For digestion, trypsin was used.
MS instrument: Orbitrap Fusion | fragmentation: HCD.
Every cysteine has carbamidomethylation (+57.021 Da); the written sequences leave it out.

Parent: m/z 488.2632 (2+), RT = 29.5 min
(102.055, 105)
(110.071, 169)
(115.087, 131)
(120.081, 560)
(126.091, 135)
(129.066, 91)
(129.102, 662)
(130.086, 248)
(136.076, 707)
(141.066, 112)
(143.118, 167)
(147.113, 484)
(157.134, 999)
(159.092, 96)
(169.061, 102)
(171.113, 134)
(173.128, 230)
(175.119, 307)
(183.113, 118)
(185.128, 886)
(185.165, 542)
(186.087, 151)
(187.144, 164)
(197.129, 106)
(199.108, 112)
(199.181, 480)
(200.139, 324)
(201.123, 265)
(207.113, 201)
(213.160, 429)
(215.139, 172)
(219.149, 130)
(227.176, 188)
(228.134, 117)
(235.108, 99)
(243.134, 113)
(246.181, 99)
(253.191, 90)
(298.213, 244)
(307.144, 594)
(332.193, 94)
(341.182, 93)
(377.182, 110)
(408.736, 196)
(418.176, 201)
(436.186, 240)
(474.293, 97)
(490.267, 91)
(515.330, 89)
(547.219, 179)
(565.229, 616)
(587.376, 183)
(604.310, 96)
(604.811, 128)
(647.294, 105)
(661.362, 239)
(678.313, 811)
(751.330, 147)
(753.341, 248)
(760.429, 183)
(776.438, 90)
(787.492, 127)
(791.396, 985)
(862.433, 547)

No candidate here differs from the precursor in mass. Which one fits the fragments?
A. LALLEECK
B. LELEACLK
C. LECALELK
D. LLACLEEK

A, namely LALLEECK. The b and y ions that match come to 9 for A, 3 for B, 3 for C and 5 for D.

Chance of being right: 99%
Explained peaks:
157.134: a2
791.396: y6
185.128: b2
678.313: y5
129.102: y1-H2O
565.229: y4
307.144: y2
862.433: y7
147.113: y1
199.181: internal-LL-CO
130.086: y1-NH3
298.213: b3
436.186: y3
418.176: y3-H2O
227.176: internal-LL
547.219: y4-H2O
215.139: internal-LE-CO
243.134: internal-LE
102.055: imm(E)